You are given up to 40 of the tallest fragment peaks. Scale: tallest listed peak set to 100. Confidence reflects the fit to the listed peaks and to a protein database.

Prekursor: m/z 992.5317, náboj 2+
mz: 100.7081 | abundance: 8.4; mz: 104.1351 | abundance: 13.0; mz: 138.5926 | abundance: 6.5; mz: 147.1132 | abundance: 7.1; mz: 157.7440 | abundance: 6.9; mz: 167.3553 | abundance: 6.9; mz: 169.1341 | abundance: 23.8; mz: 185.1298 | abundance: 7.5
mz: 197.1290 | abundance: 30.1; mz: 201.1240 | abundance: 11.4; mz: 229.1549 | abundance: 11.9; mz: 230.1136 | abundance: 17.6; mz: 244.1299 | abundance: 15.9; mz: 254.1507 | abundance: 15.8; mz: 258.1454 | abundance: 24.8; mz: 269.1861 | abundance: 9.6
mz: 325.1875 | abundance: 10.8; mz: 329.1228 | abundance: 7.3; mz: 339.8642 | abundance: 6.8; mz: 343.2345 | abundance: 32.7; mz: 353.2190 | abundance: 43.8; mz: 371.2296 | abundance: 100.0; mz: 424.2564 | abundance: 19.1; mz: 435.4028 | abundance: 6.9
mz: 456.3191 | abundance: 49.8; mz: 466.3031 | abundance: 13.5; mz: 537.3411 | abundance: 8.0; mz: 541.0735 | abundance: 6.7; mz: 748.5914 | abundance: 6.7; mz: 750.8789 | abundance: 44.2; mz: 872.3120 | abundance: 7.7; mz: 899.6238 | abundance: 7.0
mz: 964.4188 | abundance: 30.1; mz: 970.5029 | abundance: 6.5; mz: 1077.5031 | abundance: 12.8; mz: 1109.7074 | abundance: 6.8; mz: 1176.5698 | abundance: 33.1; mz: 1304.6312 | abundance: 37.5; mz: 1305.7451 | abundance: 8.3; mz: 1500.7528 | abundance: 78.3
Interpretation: unidentified
Precursor neutral mass: 1983.049 Da

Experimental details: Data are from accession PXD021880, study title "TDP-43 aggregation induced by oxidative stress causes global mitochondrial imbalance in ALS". Sample origin: Mus musculus. Proteins were proteolysed with trypsin. Instrument: Q Exactive HF. Note that fragments of known charge are reported as if singly charged.